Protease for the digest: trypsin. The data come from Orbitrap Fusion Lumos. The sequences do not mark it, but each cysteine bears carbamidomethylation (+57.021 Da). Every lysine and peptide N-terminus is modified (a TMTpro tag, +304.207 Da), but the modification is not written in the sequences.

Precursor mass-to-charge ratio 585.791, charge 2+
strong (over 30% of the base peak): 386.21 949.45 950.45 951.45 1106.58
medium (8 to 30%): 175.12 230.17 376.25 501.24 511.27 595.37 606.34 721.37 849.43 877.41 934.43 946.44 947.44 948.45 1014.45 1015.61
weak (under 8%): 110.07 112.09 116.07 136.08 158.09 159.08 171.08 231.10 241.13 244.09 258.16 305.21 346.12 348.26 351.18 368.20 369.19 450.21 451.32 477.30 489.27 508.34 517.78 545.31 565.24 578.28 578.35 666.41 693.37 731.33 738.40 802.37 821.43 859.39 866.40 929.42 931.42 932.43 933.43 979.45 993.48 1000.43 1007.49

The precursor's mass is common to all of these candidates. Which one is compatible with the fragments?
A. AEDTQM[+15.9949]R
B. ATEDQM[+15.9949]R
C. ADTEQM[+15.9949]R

B. Ion matches (b and y): 5 for A, 8 for B and 5 for C.

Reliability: firm
Ions assigned: 112.09 [immonium R-NH3]; 158.09 [y1-NH3]; 175.12 [y1]; 258.16 [y2-CH4SO]; 305.21 [tag ion]; 348.26 [a1]; 376.25 [b1]; 386.21 [y3-CH4SO]; 450.21 [y3]; 477.30 [b2]; 501.24 [y4-CH4SO]; 565.24 [y4]; 578.35 [a3]; 606.34 [b3]; 693.37 [a4]; 721.37 [b4]; 731.33 [y6-CH4SO]; 821.43 [a5]; 849.43 [b5]